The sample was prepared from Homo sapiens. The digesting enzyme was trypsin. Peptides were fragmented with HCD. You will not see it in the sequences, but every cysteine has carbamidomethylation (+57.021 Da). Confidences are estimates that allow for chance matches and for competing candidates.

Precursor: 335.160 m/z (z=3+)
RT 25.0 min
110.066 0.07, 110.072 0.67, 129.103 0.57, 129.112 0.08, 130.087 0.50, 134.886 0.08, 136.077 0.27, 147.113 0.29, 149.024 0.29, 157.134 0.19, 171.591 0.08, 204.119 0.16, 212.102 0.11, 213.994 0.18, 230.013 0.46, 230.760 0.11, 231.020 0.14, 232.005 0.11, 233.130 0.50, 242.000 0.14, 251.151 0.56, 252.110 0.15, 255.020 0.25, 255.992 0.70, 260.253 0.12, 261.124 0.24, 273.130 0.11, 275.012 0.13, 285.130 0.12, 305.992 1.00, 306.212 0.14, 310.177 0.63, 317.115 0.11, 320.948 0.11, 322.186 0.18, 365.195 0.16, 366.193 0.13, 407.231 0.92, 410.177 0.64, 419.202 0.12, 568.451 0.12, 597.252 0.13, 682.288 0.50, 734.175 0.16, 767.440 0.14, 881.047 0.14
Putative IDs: {"ALHN[+0.9840]CPYK": "98%"}
Modified residues: deamidation on N4
Calculated monoisotopic mass: 1002.4593 Da
Share of listed intensity explained: 56%
Cleavages seen: 5 of 7
From protein: Amphoterin-induced protein 3 (AMIGO3, Q86WK7)
Observed mass: 1002.458 Da
Order taken from the database: A1-L2, N4-C5
Assigned peaks:
110.072: immonium H
129.103: y1-H2O
130.087: y1-NH3
136.077: immonium Y
147.113: y1
157.134: a2
204.119: y3++
233.130: int(PY-CO)
251.151: int(LH)
261.124: int(PY)
310.177: y2
322.186: b3
407.231: y3
410.177: y6++
419.202: b4-H2O
597.252: b5
682.288: y5